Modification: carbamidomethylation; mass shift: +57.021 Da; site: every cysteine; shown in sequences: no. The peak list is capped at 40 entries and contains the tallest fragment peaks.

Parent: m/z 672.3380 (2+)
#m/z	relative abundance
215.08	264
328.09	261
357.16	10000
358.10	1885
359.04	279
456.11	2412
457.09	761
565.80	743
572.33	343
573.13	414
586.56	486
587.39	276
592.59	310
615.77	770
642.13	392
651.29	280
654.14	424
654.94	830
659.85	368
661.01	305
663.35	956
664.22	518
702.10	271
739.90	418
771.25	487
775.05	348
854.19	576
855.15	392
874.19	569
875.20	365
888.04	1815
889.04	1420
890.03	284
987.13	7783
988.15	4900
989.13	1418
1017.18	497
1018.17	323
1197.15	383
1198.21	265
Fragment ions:
ion	m/z
y6	642.13
y7 +E	771.25
y12++	615.77
b6	573.13
b7 +E	702.10
y3 or b4	357.16
y9 or b10	987.13
prec-H2O++	663.35
Hits:
* LAGDESEDVAPLK | 0.85
Molecular formula: C57H94N14O23; Monoisotopic mass: 1342.6616 Da; Error: -0.1 ppm; Cleavages seen: 3 of 12; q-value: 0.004; Residues whose order the peaks leave open: A2-S6, D8-K13

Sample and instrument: Digested with trypsin. Fragmentation mode: CID. Fragment tolerance: 0.5 m/z.